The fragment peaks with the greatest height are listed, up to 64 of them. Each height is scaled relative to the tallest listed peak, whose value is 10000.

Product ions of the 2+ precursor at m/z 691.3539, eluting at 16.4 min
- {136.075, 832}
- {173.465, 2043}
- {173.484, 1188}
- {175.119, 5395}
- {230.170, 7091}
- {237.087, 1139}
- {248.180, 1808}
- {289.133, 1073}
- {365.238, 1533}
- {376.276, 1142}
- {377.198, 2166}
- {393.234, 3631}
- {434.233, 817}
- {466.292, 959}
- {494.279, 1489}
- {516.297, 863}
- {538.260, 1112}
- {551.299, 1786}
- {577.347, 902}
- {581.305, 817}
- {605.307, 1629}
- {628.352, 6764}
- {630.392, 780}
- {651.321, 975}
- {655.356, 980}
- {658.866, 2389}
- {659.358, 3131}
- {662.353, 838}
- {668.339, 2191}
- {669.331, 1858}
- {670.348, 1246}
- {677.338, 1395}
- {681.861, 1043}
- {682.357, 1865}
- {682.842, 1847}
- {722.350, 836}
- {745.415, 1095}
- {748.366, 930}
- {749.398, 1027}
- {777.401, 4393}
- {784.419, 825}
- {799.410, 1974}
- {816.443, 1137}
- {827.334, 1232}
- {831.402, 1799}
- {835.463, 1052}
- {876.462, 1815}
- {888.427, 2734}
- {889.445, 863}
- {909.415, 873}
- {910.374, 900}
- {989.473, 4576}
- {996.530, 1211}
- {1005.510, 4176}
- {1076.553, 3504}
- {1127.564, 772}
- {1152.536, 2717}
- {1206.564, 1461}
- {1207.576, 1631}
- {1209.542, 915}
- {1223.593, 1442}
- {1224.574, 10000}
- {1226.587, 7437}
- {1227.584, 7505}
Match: [TMT6plex]-YTGPEVEAMR [confident]
Calculated mass: 1380.6910 Da
Precursor mass error: +1.6 ppm
Bonds covered: 8 of 9
Neutral mass: 1380.693 Da
Order not shown by the fragments: P4-E5
Peak assignments:
  136.075 imm(Y)
  175.119 y1+
  230.170 whole tag
  289.133 y2-NH3+
  365.238 a1+
  377.198 y3+
  393.234 b1+
  466.292 a2+
  494.279 b2+
  551.299 b3+
  605.307 y5+
  682.357 precursor-H2O++
  682.842 precursor-NH3++
  777.401 b5+
  831.402 y7+
  876.462 b6+
  888.427 y8+
  989.473 y9+
  1005.510 b7+
  1076.553 b8+
  1207.576 b9+

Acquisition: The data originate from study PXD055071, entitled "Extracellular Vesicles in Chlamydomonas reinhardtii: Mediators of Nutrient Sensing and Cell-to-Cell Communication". Source species: Chlamydomonas reinhardtii. The sample: material: extracellular vesicles from culture medium. Digestion protease: trypsin. The measurements used Orbitrap Fusion as the mass spectrometer and HCD for fragmentation.